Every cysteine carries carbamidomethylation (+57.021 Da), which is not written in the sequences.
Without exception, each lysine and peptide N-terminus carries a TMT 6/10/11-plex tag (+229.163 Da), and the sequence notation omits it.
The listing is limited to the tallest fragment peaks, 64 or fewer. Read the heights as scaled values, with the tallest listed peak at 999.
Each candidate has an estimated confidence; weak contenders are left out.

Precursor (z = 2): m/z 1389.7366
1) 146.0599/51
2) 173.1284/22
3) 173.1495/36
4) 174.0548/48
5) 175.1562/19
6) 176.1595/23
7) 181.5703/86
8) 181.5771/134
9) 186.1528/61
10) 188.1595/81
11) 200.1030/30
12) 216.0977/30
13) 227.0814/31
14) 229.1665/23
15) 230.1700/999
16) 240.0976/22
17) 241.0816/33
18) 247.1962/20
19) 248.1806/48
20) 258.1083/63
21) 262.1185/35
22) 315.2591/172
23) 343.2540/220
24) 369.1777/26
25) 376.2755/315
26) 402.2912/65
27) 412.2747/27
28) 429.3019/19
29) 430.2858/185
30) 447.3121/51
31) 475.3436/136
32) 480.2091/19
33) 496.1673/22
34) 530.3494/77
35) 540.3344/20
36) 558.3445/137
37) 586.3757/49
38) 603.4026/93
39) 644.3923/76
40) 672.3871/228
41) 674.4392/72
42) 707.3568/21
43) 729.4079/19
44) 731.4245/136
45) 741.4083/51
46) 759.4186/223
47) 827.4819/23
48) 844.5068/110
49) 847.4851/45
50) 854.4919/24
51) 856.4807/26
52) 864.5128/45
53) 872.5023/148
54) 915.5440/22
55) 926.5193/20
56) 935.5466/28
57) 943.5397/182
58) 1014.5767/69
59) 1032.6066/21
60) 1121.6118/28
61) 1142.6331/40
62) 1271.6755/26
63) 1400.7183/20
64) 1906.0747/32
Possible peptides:
* LSQNSLAAQEEGSLGEAW(kyn)AQVK | 90%
Modified residues: oxidation to kynurenine on W18
Elemental formula: C114[13C]8H198N30[15N]2O41
Theoretical neutral mass: 2777.4601 Da
Precursor error: -0.5 ppm
Explained intensity: 81%
Bond coverage: 18 of 21
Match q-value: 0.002
From protein: Growth arrest-specific protein 7 (Gas7, Q60780)
Protein positions: 203-224
Protein's organism: Mus musculus
Observed mass: 2777.459 Da
Order taken from the database: G12-L14, G15-E16
Labelled peaks:
  376.28 y_1+
  475.34 y_2+
  603.40 y_3+
  674.44 y_4+
  864.51 y_5+
  935.55 y_6+
  1121.61 y_8+
  343.25 b_1+
  430.29 b_2+
  558.34 b_3+
  672.39 b_4+
  759.42 b_5+
  872.50 b_6+
  943.54 b_7+
  1014.58 b_8+
  1142.63 b_9+
  1271.68 b_10+
  1400.72 b_11+
  586.38 y_3-NH3+
  847.49 y_5-NH3+
  412.27 b_2-H2O+
  540.33 b_3-H2O+
  741.41 b_5-H2O+
  854.49 b_6-H2O+
  926.52 b_7-NH3+
  315.26 a_1+
  402.29 a_2+
  530.35 a_3+
  644.39 a_4+
  731.42 a_5+
  844.51 a_6+
  915.54 a_7+
  200.10 internal AQ
  216.10 internal SQ
  240.10 internal QE-H2O
  258.11 internal QE
  262.12 internal AW(kyn)
  230.17 intact tag

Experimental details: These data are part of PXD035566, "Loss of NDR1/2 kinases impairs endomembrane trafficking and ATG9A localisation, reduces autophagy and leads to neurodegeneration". Organism(s): Mus musculus. Recorded for this sample: strain: C57BL/6J background; material: hippocampus; time: postnatal day 20; extract: total proteome (phospho-enrichment flow-through), high-pH reversed-phase fraction; tmt mix: 5 control and 5 Ndr1/2 double knockout hippocampi; fraction: high-pH fraction 4. Cleavage enzyme: trypsin. For these measurements the instrument was Orbitrap Eclipse and fragmentation was done by HCD.